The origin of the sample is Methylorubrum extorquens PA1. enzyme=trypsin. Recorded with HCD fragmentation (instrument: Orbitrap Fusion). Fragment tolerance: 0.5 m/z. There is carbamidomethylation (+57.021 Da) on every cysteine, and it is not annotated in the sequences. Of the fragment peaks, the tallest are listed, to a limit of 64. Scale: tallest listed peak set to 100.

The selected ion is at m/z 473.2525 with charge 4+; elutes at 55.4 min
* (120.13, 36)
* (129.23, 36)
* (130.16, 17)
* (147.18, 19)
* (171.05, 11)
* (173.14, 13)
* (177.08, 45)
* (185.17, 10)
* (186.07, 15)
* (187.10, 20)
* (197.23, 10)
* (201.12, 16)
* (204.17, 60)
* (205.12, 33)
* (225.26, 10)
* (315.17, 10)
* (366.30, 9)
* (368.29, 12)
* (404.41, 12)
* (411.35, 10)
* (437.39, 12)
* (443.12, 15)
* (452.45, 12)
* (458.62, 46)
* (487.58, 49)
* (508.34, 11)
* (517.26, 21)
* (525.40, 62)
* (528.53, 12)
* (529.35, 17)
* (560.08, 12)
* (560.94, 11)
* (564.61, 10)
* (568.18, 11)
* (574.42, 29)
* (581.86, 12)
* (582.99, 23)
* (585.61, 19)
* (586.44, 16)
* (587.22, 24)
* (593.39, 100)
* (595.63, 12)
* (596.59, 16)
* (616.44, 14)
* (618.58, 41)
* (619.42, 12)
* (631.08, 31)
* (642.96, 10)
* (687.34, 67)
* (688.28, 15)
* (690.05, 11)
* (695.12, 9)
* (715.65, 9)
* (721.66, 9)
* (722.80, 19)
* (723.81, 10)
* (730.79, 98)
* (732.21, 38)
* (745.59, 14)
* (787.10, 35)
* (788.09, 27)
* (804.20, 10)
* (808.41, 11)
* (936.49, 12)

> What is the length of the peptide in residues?
Number of residues: 18.

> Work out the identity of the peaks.
- 147.18: y1
- 204.17: y2
- 404.41: y4
- 517.26: y5
- 525.40: y10^2
- 582.99: y11^2
- 618.58: y12^2
- 730.79: y14^2
- 487.58: y14^3
- 787.10: y15^2
- 593.39: y17^3
- 171.05: b2
- 616.44: b11^2
- 129.23: y1-H2O
- 186.07: y2-H2O
- 187.10: y2-NH3
- 315.17: y3-H2O
- 642.96: b12-H2O^2
- 458.62: y13^3 or b13^3
- 687.34: b13^2 or y13^2
- 120.13: Imm-F

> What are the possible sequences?
IGFLSHADRFSAAIAEGK 0.99

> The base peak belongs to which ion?
Identity of m/z 593.39: y17^3 - the last 17 residues (GFLSHADRFSAAIAEGK), charge 3+.

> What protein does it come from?
Carbon starvation protein A (cstA, A0A2N9AT46), residues 603 to 620 (not unique: other genes encoding it, 1).

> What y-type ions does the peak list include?
y1, y2, y4, y5, y10, y11, y12, y14, y15 and y17.